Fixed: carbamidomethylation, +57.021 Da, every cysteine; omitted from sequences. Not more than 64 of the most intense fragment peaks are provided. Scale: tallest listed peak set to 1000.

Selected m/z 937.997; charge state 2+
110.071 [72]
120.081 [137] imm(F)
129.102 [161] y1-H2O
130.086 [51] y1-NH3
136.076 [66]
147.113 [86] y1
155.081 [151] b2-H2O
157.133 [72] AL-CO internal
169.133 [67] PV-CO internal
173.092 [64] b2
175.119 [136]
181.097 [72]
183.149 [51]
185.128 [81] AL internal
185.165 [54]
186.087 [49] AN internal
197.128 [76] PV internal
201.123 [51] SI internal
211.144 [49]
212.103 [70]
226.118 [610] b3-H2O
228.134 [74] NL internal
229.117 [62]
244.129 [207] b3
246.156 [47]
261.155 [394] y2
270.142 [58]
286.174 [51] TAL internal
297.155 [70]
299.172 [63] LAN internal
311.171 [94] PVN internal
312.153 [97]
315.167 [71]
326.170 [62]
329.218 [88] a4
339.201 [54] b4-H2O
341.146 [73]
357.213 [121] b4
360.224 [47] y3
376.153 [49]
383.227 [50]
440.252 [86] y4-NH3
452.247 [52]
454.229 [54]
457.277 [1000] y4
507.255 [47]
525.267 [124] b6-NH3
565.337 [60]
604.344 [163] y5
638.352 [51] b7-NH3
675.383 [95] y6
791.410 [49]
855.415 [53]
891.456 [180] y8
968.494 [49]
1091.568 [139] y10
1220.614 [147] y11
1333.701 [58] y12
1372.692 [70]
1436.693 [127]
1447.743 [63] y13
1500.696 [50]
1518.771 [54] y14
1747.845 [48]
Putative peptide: ATALANLESISEAFPVNK
How sure: high, 99%
Runners-up: none in contention
Modifications: none | Bonds covered: 14 of 17 | Precursor neutral mass: 1873.979 Da | Peptide ends: one end was not made by the enzyme

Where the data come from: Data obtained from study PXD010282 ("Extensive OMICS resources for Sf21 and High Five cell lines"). Species in the dataset: Spodoptera frugiperda and Trichoplusia ni. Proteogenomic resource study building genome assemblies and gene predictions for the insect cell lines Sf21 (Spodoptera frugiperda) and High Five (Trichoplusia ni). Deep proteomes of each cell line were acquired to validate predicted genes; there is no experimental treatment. Experimental condition: strain: Sf21; material: cells; extract: tryptic peptides, high pH reversed-phase prefractionated; method: MaxQuant Andromeda peak list, HCD FTMS. For digestion, trypsin was used. Fragment m/z values are singly charged equivalents where a charge could be assigned, and as recorded otherwise.